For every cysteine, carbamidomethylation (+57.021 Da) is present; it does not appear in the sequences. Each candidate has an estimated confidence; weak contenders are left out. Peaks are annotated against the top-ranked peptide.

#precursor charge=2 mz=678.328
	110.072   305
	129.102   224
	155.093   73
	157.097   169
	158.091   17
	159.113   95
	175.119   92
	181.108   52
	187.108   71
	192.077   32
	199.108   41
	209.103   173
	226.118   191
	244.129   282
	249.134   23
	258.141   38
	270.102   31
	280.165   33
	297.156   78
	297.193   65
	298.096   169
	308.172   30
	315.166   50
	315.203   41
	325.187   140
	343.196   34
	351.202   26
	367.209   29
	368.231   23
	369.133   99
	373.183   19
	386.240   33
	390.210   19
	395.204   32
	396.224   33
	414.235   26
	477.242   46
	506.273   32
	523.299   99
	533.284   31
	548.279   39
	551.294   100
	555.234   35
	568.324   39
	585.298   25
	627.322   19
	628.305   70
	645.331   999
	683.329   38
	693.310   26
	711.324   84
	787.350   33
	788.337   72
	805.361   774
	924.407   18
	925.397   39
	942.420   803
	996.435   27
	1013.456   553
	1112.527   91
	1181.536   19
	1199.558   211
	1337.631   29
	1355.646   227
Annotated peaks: y6 at 645.331, y8 at 942.420, y7 at 805.361, y9 at 1013.456, immonium H at 110.072, b3 at 244.129, parent at 1355.646, a2 at 129.102, y11 at 1199.558, b3-H2O at 226.118, int AH at 209.103, b2 at 157.097, int HC at 298.096, b4-H2O at 325.187, b6 at 551.294, int AHC at 369.133, a6 at 523.299, int VS-CO at 159.113, y1 at 175.119, y10 at 1112.527, b7 at 711.324, y7-NH3 at 788.337, int VS at 187.108, y6-NH3 at 628.305, int AH-CO at 181.108, y4 at 477.242, a4 at 315.203, y8-NH3 at 925.397, y5 at 548.279, a7 at 683.329, b4 at 343.196, b5-H2O at 396.224, y7-H2O at 787.350, a5 at 386.240, int SVAH at 395.204, int HC-CO at 270.102, b6-H2O at 533.284, int VAH at 308.172, y9-NH3 at 996.435, b5 at 414.235, b7-H2O at 693.310, y3 at 390.210, y6-H2O at 627.322, y3-NH3 at 373.183, b12 at 1181.536, y8-H2O at 924.407, y1-NH3 at 158.091
Candidate: GVSVAHCPASNTR
Estimated probability: 99%
Molecular formula: C54H90N20O19S
Calculated mass: 1354.6412 Da
Explained intensity: 91%
Bond coverage: 10 of 12
Residues the ladder does not order: G1-V2, N11-T12

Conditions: Organisms in this study: Spodoptera frugiperda and Trichoplusia ni. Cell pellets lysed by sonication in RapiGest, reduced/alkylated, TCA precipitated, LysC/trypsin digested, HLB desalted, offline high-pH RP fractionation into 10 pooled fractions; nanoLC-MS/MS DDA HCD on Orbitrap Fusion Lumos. Protease used: trypsin. Where isotope peaks gave a fragment's charge, it was converted to its singly charged m/z.